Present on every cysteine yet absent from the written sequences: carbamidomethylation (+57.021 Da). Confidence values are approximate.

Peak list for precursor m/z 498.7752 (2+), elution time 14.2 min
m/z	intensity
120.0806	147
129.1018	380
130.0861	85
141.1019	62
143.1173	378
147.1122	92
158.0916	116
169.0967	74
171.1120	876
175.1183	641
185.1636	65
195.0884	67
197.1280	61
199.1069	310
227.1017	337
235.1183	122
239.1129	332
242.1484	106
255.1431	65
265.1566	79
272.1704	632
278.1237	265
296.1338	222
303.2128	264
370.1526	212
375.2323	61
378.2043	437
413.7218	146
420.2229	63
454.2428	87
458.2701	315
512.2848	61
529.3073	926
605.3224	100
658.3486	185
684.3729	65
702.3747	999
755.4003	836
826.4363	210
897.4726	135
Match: VAAPEPEKR - near certain, 99%
Modified residues: none | Theoretical neutral mass: 995.5400 Da | Bond coverage: 7 of 8
Marked peaks: 141.10 [internal-AP-28] | 143.12 [a2] | 158.09 [y1-17] | 169.10 [internal-AP] | 171.11 [b2] | 175.12 [y1] | 199.11 [internal-PE-28] | 227.10 [internal-PE] | 242.15 [b3] | 265.16 [y4^2+] | 303.21 [y2] | 378.20 [y6^2+] | 413.72 [y7^2+] | 512.28 [y4-17] | 529.31 [y4] | 658.35 [y5] | 755.40 [y6] | 826.44 [y7] | 897.47 [y8]
Another precursor seems to contribute: SAHPTESLR (2+), giving 296.13 [b3] | 375.23 [y3] | 605.32 [y5] | 702.37 [y6]

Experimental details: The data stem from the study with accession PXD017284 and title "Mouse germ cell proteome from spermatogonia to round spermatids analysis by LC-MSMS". Taxon: Mus musculus. Sample details: material: male germ cells; fraction: fraction 1. The proteins underwent trypsin digestion. MS2 spectra: HCD, acquired on Q Exactive HF.